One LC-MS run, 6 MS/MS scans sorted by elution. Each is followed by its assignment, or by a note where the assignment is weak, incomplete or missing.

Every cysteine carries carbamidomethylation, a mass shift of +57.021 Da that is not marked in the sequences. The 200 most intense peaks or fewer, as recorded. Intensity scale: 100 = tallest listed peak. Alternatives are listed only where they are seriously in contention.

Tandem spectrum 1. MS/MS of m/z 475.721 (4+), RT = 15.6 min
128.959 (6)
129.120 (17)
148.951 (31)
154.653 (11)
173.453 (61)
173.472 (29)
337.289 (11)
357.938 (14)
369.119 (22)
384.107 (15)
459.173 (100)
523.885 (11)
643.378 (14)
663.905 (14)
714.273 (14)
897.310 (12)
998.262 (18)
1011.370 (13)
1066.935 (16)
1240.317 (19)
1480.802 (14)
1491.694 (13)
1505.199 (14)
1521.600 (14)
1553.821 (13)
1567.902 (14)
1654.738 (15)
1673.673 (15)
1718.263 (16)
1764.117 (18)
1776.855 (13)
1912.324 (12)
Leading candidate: unidentified
Observed mass: 1898.855 Da

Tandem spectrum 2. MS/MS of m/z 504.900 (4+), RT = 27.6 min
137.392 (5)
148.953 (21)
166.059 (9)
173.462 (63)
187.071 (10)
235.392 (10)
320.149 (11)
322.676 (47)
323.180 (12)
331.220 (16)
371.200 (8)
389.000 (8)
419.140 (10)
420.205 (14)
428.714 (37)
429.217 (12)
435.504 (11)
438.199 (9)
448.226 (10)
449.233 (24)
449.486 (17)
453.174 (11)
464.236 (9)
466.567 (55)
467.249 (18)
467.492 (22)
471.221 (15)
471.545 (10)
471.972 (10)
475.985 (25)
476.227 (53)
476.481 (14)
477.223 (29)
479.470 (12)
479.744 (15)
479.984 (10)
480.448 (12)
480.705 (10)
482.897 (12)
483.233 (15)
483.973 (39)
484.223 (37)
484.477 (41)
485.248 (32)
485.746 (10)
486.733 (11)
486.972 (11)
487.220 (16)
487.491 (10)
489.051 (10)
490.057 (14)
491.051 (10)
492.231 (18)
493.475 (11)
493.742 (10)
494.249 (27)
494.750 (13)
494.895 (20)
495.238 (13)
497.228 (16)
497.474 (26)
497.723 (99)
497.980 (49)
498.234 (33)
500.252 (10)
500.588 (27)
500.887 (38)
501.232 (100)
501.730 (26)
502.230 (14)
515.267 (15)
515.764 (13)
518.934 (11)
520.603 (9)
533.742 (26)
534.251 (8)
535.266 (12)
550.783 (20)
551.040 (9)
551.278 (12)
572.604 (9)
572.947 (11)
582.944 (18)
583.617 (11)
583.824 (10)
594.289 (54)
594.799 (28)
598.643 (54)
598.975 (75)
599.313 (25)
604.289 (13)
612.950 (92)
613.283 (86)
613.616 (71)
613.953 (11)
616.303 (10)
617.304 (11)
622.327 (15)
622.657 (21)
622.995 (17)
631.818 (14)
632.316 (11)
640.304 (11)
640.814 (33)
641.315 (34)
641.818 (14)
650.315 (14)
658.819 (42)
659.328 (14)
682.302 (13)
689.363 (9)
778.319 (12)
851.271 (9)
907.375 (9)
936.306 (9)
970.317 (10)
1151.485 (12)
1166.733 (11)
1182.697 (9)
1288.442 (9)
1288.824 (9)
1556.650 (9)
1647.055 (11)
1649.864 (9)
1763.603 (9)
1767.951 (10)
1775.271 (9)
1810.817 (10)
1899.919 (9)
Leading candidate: none found
Observed mass: 2015.571 Da

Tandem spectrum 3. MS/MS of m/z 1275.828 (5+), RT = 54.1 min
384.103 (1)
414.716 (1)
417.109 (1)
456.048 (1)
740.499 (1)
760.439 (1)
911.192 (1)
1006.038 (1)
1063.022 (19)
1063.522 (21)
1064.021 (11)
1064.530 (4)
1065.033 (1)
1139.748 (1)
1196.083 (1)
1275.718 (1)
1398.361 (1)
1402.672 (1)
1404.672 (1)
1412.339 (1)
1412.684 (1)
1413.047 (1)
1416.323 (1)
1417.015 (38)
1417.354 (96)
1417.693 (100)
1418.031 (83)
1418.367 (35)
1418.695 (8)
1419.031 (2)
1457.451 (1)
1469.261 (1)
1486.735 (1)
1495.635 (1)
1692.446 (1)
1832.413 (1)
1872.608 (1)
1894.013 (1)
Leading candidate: unidentified
Observed mass: 6374.104 Da

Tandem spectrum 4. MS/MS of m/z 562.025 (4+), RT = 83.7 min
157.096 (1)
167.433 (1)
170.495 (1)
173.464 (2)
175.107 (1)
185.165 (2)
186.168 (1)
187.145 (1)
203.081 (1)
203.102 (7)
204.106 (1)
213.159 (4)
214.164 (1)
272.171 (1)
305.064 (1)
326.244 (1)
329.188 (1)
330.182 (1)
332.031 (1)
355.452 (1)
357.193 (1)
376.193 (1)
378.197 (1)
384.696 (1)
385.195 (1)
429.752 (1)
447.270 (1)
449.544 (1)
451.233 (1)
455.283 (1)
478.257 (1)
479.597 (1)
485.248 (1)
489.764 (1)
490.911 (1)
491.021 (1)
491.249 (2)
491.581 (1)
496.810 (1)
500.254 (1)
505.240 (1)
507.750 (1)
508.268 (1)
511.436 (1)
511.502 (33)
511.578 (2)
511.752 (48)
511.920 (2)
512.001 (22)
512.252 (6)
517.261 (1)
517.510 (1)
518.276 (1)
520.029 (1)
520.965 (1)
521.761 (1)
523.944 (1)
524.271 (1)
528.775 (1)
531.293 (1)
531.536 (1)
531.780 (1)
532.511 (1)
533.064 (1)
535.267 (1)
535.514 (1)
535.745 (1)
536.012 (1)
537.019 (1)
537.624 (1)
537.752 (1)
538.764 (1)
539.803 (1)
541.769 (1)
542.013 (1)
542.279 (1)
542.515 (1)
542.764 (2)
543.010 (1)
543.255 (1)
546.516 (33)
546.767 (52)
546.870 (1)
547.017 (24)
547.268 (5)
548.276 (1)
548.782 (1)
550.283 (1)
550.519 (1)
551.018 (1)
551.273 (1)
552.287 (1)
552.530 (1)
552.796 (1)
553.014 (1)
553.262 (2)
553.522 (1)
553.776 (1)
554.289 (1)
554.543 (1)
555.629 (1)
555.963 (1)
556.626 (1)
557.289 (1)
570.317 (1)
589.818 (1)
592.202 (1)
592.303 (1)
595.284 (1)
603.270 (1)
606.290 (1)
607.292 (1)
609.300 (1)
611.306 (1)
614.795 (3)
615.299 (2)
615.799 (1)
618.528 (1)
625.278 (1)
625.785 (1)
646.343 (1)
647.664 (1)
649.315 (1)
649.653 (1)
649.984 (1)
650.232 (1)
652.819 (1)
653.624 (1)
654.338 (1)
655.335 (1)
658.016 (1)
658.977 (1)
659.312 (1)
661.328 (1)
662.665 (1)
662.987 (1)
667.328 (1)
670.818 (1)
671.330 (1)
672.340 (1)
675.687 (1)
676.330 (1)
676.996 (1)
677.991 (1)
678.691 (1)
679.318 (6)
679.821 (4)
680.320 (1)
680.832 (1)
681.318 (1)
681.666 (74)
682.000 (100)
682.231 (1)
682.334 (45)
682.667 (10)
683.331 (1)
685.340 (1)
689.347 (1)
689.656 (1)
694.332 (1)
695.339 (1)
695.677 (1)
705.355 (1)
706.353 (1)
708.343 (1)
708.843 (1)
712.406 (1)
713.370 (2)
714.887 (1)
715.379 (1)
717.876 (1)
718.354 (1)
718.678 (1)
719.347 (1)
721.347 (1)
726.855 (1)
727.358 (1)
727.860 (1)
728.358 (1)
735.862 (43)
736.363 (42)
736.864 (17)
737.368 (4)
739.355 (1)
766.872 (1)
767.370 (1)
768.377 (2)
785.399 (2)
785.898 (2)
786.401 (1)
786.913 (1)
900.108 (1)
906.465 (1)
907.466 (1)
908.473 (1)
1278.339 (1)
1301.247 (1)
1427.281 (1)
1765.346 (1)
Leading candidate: no confident match
Observed mass: 2244.071 Da

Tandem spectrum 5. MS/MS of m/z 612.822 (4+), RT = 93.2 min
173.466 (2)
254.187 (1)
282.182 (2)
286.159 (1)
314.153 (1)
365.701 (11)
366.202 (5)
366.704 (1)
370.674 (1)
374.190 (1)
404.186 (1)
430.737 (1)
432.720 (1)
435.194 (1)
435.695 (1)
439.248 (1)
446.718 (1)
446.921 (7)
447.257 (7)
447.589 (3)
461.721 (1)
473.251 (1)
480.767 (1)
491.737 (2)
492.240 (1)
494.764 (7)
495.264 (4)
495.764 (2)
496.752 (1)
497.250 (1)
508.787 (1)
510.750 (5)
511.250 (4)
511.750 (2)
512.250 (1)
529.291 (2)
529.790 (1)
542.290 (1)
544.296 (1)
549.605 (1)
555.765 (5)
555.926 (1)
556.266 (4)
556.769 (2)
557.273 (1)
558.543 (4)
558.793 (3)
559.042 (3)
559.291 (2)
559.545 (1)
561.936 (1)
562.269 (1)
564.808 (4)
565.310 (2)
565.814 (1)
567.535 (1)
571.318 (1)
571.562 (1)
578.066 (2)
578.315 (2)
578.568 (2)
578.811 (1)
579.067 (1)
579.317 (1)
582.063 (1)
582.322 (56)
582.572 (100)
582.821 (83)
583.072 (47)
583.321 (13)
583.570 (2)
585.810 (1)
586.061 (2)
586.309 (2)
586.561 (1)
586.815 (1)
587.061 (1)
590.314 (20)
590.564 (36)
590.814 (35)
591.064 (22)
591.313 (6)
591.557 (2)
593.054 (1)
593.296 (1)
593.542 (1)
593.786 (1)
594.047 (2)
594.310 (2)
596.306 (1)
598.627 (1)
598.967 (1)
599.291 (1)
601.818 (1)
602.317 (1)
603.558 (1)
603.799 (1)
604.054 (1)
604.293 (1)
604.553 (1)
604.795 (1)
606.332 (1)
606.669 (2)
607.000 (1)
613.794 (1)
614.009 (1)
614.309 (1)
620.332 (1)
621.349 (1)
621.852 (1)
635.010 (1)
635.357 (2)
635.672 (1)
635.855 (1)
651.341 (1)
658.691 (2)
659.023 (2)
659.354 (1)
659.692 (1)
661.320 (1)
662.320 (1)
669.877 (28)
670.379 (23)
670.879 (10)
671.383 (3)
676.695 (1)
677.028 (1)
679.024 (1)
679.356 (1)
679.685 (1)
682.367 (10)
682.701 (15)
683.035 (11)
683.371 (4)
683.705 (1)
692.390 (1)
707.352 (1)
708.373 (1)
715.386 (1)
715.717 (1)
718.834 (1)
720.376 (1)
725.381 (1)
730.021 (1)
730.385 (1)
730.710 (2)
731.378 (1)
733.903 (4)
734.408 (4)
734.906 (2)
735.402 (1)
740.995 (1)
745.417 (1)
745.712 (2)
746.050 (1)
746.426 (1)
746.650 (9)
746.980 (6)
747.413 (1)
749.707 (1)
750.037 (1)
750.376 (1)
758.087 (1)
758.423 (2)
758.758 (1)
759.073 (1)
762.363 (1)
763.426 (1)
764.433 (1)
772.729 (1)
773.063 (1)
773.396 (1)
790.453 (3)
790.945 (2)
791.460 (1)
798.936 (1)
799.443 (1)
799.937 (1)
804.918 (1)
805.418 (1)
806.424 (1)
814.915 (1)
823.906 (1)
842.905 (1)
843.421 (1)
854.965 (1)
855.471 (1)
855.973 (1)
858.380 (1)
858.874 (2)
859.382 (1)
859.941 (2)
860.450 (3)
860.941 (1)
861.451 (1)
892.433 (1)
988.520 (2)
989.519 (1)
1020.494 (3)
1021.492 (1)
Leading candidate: no peptide assigned
Observed mass: 2447.259 Da

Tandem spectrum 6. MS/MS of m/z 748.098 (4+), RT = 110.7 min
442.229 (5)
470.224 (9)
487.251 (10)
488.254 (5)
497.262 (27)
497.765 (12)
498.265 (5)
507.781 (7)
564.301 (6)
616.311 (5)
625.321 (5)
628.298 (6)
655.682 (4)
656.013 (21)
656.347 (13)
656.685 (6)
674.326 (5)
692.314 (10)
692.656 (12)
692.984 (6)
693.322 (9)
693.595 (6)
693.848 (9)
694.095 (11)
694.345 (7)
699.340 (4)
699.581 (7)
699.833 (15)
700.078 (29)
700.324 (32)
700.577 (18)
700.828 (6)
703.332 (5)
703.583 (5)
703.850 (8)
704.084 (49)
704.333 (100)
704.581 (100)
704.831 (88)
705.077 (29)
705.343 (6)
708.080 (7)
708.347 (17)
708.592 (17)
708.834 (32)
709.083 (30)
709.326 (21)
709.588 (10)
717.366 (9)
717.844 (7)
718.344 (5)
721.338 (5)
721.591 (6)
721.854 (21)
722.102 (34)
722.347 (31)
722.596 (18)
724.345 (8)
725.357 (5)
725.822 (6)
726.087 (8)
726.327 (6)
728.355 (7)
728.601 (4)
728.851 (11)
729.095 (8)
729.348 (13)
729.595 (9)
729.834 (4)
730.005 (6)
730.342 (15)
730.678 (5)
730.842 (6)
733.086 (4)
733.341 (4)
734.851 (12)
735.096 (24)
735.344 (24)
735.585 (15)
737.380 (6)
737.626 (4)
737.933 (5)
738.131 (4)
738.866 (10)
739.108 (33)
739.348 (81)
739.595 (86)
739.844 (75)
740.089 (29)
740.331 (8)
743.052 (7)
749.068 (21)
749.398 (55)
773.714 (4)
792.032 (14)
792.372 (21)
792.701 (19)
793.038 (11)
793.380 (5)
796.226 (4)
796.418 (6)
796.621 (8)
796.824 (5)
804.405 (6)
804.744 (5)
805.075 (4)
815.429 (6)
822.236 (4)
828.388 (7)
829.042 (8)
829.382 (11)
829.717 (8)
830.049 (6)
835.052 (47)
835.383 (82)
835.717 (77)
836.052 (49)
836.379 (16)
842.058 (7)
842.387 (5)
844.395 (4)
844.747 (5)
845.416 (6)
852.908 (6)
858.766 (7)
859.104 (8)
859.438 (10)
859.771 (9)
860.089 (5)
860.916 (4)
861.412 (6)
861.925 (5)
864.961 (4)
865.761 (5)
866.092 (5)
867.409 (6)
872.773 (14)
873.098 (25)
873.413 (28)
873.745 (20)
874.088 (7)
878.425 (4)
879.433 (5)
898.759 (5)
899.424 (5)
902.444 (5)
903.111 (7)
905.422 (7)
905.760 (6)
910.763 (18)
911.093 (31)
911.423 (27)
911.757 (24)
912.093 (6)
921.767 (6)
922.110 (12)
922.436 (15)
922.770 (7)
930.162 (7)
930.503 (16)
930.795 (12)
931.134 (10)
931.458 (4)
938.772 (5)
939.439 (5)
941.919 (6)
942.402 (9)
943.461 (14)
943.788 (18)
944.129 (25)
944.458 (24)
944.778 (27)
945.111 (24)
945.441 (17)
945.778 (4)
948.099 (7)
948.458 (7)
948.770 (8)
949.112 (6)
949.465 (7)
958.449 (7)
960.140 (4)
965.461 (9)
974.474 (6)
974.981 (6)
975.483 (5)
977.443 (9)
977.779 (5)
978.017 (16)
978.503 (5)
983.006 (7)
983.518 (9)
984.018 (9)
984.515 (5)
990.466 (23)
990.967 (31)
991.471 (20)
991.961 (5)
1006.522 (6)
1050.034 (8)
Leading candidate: no reliable match
Observed mass: 2988.363 Da

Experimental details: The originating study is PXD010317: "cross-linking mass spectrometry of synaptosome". The origin of the sample is Mus musculus. Conditions of this sample: run type: fraction series; strain: C57BL/6; material: hippocampus; extract: synaptosome fraction; treatment: DSSO cross-linking; fraction: SCX fraction 17. The protease here was trypsin. The fragmentation method was CID, and the measurements were made on LTQ Orbitrap Elite.